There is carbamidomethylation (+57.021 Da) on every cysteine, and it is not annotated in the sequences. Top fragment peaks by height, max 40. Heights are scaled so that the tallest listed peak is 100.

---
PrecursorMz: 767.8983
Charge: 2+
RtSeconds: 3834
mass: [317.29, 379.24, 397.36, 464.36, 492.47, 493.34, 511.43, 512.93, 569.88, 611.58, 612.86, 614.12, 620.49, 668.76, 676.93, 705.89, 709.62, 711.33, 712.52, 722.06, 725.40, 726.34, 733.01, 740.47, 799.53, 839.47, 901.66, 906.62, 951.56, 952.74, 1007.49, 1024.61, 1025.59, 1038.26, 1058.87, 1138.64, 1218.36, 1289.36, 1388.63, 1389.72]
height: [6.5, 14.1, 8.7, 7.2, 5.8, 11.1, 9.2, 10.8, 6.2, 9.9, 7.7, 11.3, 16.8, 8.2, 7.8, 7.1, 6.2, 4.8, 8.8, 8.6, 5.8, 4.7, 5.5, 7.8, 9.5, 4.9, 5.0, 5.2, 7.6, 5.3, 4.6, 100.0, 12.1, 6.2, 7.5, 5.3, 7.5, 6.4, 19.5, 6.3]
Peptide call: [Gln->pyro-Glu]-QAITNPQSTFFAVK [99%]
Calculated monoisotopic mass: 1533.7827 Da; Neutral mass: 1533.782 Da; Order not fixed by the main ion series: Q1-A2, P6-Q7, T9-F10, A12-V13
Marked peaks: y3 = 317.29, y4 = 464.36, y6 = 712.52, y7 = 799.53, y9 = 1024.61, y9++ = 512.93, y10 = 1138.64, y10++ = 569.88, y11++ = 620.49, y12++ = 676.93, b4 = 397.36, b5 = 511.43, b13 = 1388.63, y9-NH3 = 1007.49, b4-H2O = 379.24, b5-H2O = 493.34, b9-H2O = 906.62, y5 or y11-H2O++ = 611.58, y9 iso1 = 1025.59, b13 iso1 = 1389.72

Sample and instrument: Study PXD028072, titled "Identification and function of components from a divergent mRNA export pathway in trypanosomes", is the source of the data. Sample species: Trypanosoma cruzi Dm28c. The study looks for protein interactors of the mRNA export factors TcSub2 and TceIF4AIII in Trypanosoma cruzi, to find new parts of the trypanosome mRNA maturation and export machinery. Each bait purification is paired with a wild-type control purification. Recorded for this sample: strain: Dm28c; treatment: pull-down bait TceIF4AIII. Enzyme used for proteolysis: trypsin. Spectra were acquired on LTQ Orbitrap XL ETD. Expect fragment mass errors of up to 0.5 m/z.